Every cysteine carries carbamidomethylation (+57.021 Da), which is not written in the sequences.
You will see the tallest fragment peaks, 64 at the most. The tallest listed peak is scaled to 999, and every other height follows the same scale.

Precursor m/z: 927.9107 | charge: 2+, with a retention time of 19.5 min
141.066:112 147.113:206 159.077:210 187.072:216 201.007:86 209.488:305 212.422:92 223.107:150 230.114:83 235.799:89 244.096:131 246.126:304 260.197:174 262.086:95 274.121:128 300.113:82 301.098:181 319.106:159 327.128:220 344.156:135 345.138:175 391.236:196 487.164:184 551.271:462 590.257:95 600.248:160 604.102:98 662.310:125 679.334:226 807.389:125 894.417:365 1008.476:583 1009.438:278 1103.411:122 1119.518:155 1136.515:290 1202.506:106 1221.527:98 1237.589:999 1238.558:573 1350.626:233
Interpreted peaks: 147.113 is y1 +K | 260.197 is y2 +L | 391.236 is y3 +M | 551.271 is y4 +C | 679.334 is y5 +Q | 807.389 is y6 +Q | 894.417 is y7 +S | 1008.476 is y8 +N | 1136.515 is y9 +Q | 1237.589 is y10 +T | 1350.626 is y11 +I | 187.072 is b2 +GE | 244.096 is b3 +G | 345.138 is b4 +T | 662.310 is y5-NH3 | 327.128 is b4-H2O | 487.164 is b5-H2O | 600.248 is b6-H2O | 159.077 is a2 | 230.114 is int. TQ | 246.126 is int. CI-CO | 262.086 is int. TC | 274.121 is int. CI | 301.098 is int. GTC-H2O | 319.106 is int. GTC | 344.156 is int. TQN
Potential peptides:
1. GEGTCITQNSQQCMLK [0.99]
Modified residues: only the fixed ones
Molecular formula: C72H123N23O28S3
Monoisotopic mass: 1853.8070 Da
Matched intensity: 72%
Bond coverage: 14 of 15
Protein: Acrosomal protein SP-10 (ACRV1, P26436)
Neutral mass: 1853.807 Da

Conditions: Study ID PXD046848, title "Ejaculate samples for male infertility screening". Organism: Homo sapiens. Proteins were subjected to digestion with trypsin. The instrument used was Q Exactive HF.